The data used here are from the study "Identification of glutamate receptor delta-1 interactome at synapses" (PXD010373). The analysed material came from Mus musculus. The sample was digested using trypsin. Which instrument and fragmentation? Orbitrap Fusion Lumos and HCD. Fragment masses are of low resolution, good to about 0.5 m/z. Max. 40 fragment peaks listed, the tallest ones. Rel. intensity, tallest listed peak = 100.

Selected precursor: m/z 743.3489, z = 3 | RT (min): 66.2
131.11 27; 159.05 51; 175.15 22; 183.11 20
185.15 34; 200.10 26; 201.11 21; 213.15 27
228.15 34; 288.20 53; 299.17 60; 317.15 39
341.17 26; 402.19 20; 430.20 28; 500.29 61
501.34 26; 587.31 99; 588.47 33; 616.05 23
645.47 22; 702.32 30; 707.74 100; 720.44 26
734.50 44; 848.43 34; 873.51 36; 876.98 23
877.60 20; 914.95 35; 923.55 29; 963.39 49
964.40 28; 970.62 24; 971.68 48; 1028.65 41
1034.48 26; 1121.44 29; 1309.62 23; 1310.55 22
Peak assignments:
m/z 175.15: y1 +R
m/z 288.20: y2 +L
m/z 500.29: y4 +PD
m/z 587.31: y5 +S
m/z 734.50: y6 +F
m/z 848.43: y7 +N
m/z 963.39: y8 +D
m/z 1034.48: y9 +A
m/z 1121.44: y10 +S
m/z 1309.62: y12 +ST
m/z 159.05: b2 +SA
m/z 317.15: b4 +SA
m/z 430.20: b5 +I
m/z 228.15: b3-H2O
m/z 299.17: b4-H2O
m/z 131.11: a2
m/z 402.19: a5
m/z 501.34: y4 isotope
m/z 588.47: y5 isotope
m/z 964.40: y8 isotope
m/z 1310.55: y12 isotope
Sequences that fit:
1. SASAISSDSISTSADNFSPDLR (0.99)
PTMs: none; Molecular formula: C91H146N26O39; Mass error: +0.4 ppm; Intensity explained: 57%; Source protein: Phosphatidylinositol-3,5-bisphosphate 3-phosphatase MTMR2 (Mtmr2, Q9Z2D1); Location: 41-62; Precursor neutral mass: 2227.025 Da